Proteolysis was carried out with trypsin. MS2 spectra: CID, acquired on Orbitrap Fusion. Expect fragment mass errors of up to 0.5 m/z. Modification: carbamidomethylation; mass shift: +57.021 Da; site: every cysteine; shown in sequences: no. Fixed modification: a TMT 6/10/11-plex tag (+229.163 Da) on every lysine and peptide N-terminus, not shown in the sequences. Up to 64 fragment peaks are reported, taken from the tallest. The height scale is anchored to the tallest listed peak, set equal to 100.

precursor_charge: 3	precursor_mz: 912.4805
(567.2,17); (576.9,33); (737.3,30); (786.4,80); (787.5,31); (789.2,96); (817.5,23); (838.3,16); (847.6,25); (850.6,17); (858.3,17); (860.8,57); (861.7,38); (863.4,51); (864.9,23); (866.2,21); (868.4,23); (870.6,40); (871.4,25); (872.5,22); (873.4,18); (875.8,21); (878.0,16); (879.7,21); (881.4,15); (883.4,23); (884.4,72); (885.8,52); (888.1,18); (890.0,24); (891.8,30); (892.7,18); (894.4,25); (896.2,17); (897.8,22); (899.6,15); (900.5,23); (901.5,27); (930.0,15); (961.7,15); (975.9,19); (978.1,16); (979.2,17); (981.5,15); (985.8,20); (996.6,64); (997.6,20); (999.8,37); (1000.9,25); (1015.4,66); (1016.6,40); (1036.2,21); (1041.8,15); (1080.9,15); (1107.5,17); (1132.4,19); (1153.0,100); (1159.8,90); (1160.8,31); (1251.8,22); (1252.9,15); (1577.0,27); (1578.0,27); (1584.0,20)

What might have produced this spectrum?
NVITEPIYPEVVHMFAVNMFR, very strong

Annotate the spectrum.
{"567.2": "y4", "576.9": "y9++", "737.3": "y6", "786.4": "b5", "787.5": "b5 M+1", "789.2": "y13++", "860.8": "b13++", "870.6": "y14++", "883.4": "b6", "884.4": "y7", "975.9": "y16++", "996.6": "b7", "997.6": "b7 M+1", "999.8": "b15++", "1015.4": "y8", "1159.8": "b8", "1160.8": "b8 M+1", "1251.8": "y10", "1252.9": "y10 M+1", "1577.0": "y13", "1578.0": "y13 M+1", "1584.0": "b12"}

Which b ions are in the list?
b5, b6, b7, b8, b12, b13 and b15.

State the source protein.
Serine/threonine-protein phosphatase 2A 56 kDa regulatory subunit gamma isoform (PPP2R5C, Q13362), residues 85 to 105.

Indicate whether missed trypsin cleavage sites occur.
Missed cleavages: none.

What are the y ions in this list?
y4, y6, y7, y8, y9, y10, y13, y14 and y16.